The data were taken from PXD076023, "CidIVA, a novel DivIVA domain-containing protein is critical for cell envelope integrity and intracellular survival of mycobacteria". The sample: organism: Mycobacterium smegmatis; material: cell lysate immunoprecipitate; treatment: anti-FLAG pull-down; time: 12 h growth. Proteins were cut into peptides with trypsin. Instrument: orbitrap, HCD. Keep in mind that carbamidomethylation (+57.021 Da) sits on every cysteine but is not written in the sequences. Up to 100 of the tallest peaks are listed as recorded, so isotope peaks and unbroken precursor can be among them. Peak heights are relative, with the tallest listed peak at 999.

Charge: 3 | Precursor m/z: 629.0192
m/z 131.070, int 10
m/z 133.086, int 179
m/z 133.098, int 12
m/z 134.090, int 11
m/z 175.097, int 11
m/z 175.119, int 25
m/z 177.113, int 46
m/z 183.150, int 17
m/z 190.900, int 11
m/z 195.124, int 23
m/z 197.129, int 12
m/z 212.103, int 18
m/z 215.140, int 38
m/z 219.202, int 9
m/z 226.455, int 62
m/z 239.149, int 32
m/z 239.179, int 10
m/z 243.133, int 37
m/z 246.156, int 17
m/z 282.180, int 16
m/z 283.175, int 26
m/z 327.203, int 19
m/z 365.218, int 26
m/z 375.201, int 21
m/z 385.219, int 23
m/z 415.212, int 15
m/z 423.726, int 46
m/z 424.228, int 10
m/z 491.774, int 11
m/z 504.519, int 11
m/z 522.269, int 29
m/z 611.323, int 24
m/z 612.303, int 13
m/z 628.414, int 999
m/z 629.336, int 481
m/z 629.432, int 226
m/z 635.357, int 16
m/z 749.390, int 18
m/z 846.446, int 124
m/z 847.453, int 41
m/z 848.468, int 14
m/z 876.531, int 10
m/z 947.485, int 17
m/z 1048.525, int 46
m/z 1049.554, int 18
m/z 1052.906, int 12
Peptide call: EILPLATVTTPNLFEAR
P(correct): 0.99
Chemical formula: C86H141N21O26
Theoretical neutral mass: 1884.0357 Da
Mass error: +0.1 ppm
Explained intensity: 18%
Bonds covered: 10 of 16
Precursor neutral mass: 1884.036 Da
Assignments: 175.119 (y(1)) | 215.140 (a(2)) | 243.133 (b(2)) | 246.156 (y(2)) | 282.180 (internal PLA) | 375.201 (y(3)) | 415.212 (y(7)-NH3^2+) | 423.726 (y(7)^2+) | 424.228 (y(7)^2+ M+1) | 522.269 (y(4)) | 635.357 (y(5)) | 749.390 (y(6)) | 846.446 (y(7)) | 847.453 (y(7) M+1) | 947.485 (y(8)) | 1048.525 (y(9))